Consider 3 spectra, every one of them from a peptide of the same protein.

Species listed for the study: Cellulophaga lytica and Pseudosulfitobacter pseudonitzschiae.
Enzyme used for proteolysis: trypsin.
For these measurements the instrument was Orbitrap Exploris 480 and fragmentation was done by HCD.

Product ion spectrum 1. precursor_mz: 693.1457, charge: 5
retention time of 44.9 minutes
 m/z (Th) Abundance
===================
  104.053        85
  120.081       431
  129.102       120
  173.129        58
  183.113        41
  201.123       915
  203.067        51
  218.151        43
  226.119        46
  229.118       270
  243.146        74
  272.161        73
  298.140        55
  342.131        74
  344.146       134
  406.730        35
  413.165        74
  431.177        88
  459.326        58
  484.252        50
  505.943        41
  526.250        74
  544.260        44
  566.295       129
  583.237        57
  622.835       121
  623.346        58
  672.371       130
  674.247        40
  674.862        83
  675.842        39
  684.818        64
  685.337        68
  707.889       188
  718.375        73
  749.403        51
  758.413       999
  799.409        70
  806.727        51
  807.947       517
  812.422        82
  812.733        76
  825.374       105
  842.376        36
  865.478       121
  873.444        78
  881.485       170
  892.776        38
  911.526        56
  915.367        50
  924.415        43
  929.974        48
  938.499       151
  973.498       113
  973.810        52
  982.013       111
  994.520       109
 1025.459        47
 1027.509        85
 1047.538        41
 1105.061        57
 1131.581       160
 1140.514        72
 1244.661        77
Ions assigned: 218.151 [y2], 459.326 [y4], 865.478 [y8], 994.520 [y9], 1131.581 [y10], 566.295 [y10 2+], 1244.661 [y11], 622.835 [y11 2+], 672.371 [y12 2+], 707.889 [y13 2+], 758.413 [y14 2+], 505.943 [y14 3+], 807.947 [y15 2+], 881.485 [y16 2+], 938.499 [y17 2+], 982.013 [y18 2+], 1047.538 [y19 2+], 1105.061 [y20 2+], 892.776 [y25 3+], 973.498 [y27 3+], 229.118 [b2], 344.146 [b3], 431.177 [b4], 544.260 [b5], 1027.509 [b10], 684.818 [b13 2+], 924.415 [b17 2+], 129.102 [y1-H2O], 749.403 [y14-H2O 2+], 929.974 [y17-NH3 2+], 413.165 [b4-H2O], 526.250 [b5-H2O], 842.376 [b16-NH3 2+], 201.123 [a2], 203.067 [int(DS)], 243.146 [int(NK)], 272.161 [int(VTA)], 342.131 [int(PED)], 583.237 [int(PGSPED)], 674.247 [int(PEDMSN)], 104.053 [imm M], 120.081 [imm F]
Rank 1: DLDSINKPGSPEDMSNFVTAVIHEGSFDKLAK, 99%

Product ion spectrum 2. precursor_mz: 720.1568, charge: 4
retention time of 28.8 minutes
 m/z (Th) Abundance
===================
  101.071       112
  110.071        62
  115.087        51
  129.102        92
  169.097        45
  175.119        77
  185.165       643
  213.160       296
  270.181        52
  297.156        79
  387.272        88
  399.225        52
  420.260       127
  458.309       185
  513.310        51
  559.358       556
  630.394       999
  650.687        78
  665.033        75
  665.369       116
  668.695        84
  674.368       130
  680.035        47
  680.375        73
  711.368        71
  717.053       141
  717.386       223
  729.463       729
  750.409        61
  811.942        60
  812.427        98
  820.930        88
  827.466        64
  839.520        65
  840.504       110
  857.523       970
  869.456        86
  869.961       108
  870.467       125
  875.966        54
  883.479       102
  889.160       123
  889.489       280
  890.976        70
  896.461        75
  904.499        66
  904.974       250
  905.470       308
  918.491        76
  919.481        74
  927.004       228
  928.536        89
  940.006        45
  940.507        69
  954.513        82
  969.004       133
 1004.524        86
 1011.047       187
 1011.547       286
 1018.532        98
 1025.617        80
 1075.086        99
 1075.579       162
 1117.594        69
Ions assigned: 175.119 [y1], 387.272 [y3], 458.309 [y4], 559.358 [y5], 630.394 [y6], 729.463 [y7], 857.523 [y8], 1025.617 [y10], 513.310 [y10 2+], 889.160 [y26 3+], 213.160 [b2], 270.181 [b3], 399.225 [b4], 1117.594 [b11], 927.004 [b18 2+], 650.687 [b19 3+], 1011.047 [b20 2+], 674.368 [b20 3+], 1075.086 [b21 2+], 717.053 [b21 3+], 839.520 [y8-H2O], 840.504 [y8-NH3], 420.260 [y8-H2O 2+], 918.491 [b18-NH3 2+], 185.165 [a2], 169.097 [int(PA)], 297.156 [int(PAQ)], 101.071 [imm Q], 110.071 [imm H], 717.386 [b21 3+ M+1], 889.489 [y26 3+ M+1], 1011.547 [b20 2+ M+1], 1075.579 [b21 2+ M+1]
Rank 1: IVGETGGKDFILAHKTANPAQVATAIVR, 99%

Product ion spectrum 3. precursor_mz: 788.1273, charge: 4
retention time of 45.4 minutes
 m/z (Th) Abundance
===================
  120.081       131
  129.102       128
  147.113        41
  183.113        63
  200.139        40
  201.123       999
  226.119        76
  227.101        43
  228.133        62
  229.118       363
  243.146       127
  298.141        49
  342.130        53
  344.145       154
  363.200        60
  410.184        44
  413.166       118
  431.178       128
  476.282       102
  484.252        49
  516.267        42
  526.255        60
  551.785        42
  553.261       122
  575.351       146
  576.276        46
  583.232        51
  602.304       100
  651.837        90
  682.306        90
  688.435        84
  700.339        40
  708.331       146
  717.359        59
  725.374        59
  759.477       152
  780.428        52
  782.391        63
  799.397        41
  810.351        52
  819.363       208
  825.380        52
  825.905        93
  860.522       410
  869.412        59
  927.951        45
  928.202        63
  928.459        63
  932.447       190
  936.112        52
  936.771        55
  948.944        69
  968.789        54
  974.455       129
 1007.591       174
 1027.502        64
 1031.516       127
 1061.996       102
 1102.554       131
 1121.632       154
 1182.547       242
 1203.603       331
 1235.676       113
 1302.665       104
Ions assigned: 147.113 [y1], 553.261 [y5], 682.306 [y6], 819.363 [y7], 410.184 [y7 2+], 932.447 [y8], 1031.516 [y9], 516.267 [y9 2+], 1102.554 [y10], 551.785 [y10 2+], 1203.603 [y11], 602.304 [y11 2+], 1302.665 [y12], 651.837 [y12 2+], 725.374 [y13 2+], 782.391 [y14 2+], 825.905 [y15 2+], 948.944 [y17 2+], 1061.996 [y19 2+], 708.331 [y19 3+], 1182.547 [y22 2+], 869.412 [y24 3+], 936.112 [y26 3+], 974.455 [y27 3+], 229.118 [b2], 344.145 [b3], 431.178 [b4], 1027.502 [b10], 129.102 [y1-H2O], 413.166 [b4-H2O], 526.255 [b5-H2O], 201.123 [a2], 200.139 [int(IN-CO)], 227.101 [int(PE)], 228.133 [int(IN)], 243.146 [int(NK)], 342.130 [int(PED)], 583.232 [int(PGSPED)], 120.081 [imm F]
Rank 1: DLDSINKPGSPEDMSNFVTAVIHEGSFDK, 99%

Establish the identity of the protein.
L-glutamate gamma-semialdehyde dehydrogenase (Celly_0635, F0RB68, Cellulophaga lytica).

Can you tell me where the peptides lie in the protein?
IVGETGGKDFILAHKTANPAQVATAIVR (290-317), DLDSINKPGSPEDMSNFVTAVIHEGSFDK (350-378), DLDSINKPGSPEDMSNFVTAVIHEGSFDKLAK (350-381).

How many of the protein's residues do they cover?
Residue count: 60 covered of 542 total (11%).